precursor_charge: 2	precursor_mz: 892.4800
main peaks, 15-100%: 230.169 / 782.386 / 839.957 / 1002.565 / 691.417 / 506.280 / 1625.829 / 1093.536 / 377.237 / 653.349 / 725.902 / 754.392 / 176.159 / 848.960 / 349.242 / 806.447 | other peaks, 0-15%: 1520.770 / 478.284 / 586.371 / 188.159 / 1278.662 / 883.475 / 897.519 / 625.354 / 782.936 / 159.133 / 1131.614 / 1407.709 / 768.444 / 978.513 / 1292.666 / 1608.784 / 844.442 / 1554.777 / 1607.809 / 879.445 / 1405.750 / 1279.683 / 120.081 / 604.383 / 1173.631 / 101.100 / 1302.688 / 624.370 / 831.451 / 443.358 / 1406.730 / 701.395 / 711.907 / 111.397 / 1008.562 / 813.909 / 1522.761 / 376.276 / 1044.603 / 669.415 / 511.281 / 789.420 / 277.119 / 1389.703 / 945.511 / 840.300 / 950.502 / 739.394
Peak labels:
m/z 376.276: y1
m/z 691.417: y4
m/z 806.447: y5
m/z 1131.614: y8
m/z 1278.662: y9
m/z 1407.709: y10
m/z 377.237: b1
m/z 506.280: b2
m/z 653.349: b3
m/z 978.513: b6
m/z 1093.536: b7
m/z 789.420: y5-NH3
m/z 1389.703: y10-H2O
m/z 349.242: a1
m/z 478.284: a2
m/z 625.354: a3
m/z 883.475: parent-H2O 2+
m/z 120.081: immonium F
m/z 230.169: whole tag
Peptide: (tmt)-FEFPDLDISN(deam)K(tmt), probability 60% or (tmt)-EFFPDLDISN(deam)K(tmt), probability 10%
The peaks leave doubt about the order of one residue pair.

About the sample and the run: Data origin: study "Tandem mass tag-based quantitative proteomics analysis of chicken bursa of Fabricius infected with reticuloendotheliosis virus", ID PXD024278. Sample: Gallus gallus. Proteolytic enzyme: trypsin. The instrument was Q Exactive Plus, and the fragmentation method was HCD.